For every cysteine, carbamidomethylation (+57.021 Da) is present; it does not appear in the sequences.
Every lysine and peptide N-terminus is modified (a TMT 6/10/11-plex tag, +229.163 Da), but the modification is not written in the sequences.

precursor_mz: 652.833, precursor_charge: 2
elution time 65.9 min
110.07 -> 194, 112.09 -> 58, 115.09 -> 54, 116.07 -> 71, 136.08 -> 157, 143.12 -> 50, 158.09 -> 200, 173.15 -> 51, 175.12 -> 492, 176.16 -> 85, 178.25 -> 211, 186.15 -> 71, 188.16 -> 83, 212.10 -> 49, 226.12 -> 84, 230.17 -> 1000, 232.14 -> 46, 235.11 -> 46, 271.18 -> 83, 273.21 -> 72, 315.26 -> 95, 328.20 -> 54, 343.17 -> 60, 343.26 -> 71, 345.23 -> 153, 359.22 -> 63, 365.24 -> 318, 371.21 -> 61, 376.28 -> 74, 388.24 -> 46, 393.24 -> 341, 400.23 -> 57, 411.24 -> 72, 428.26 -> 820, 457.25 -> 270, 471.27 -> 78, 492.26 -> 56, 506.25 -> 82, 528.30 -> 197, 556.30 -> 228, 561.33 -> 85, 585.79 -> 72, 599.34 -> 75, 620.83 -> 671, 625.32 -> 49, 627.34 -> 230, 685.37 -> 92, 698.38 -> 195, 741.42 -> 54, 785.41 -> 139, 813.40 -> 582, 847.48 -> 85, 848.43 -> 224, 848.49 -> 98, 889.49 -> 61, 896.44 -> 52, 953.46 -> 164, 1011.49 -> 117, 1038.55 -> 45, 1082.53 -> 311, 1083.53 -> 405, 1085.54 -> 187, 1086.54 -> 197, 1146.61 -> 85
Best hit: YYAADM(+15.99)GLR - confident, 99%
Formula: C55[13C]4H90N13[15N]O17S | Matched intensity: 62% | Backbone bonds with an ion: 7 of 8 | Protein match: ATPase (Dhaf_4450, B8FVQ3) | Location: 280-288 | Order not shown by the fragments: G7-L8
Fragment annotation:
112.09: imm R-NH3
136.08: imm Y
158.09: y1-NH3
175.12: y1
230.17: cleaved tag
271.18: y2-NH3
328.20: y3-NH3
345.23: y3
365.24: a1
393.24: b1
428.26: y4-CH4SO
492.26: y4
528.30: a2
556.30: b2
599.34: a3
620.83: parent-CH4SO^2
627.34: b3
685.37: y7-CH4SO
698.38: b4
785.41: a5
813.40: b5
848.43: y8-CH4SO
896.44: b6-CH4SO
953.46: b7-CH4SO

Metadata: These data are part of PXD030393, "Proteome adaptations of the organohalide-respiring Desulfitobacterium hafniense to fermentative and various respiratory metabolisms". The sample material stems from Desulfitobacterium hafniense DCB-2. Sample conditions: strain: DCB-2; material: cells; extract: OFF-Gel peptide fraction; fraction: 07. The digest was prepared with trypsin. MS2 spectra: HCD, acquired on Orbitrap Fusion Lumos.